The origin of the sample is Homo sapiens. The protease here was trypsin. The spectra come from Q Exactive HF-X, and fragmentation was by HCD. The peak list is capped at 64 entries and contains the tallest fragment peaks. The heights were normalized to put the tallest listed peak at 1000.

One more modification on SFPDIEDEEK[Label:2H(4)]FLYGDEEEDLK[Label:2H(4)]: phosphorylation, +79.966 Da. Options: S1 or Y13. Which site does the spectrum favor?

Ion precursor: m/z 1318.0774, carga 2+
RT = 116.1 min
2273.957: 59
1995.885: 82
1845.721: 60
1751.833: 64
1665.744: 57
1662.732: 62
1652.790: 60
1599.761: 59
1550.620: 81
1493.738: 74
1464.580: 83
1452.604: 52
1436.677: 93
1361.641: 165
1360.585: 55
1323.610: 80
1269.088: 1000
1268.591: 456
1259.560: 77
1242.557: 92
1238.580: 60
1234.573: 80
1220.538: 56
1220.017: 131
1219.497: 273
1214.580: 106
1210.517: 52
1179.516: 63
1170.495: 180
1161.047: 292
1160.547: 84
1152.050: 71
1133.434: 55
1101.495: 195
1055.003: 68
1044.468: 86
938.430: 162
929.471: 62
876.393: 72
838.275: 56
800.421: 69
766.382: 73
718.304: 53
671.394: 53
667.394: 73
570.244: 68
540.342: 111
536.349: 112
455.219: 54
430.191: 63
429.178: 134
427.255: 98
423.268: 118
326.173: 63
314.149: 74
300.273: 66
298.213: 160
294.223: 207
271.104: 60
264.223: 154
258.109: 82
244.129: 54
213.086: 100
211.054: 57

Localized to S1: S[Phospho]FPDIEDEEK[Label:2H(4)]FLYGDEEEDLK[Label:2H(4)]. Fits S1, not Y13: y9 at 1101.495, y19^2 at 1161.047 and y11 at 1361.641.

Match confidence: 99%
Labelled peaks:
213.086	int PD
264.223	y2
314.149	b3-H3PO4
326.173	int PDI
429.178	b4-H3PO4
570.244	int PDIED
766.382	y6
938.430	y8
1055.003	y17^2
1101.495	y9
1152.050	y19-H2O^2
1161.047	y19^2
1214.580	y10
1234.573	y20^2
1269.088	precursor-H3PO4^2
1323.610	b11-H3PO4
1361.641	y11
1436.677	b12-H3PO4
1493.738	y12
1599.761	b13-H3PO4
1751.833	y14
1995.885	y16
2273.957	b19-H3PO4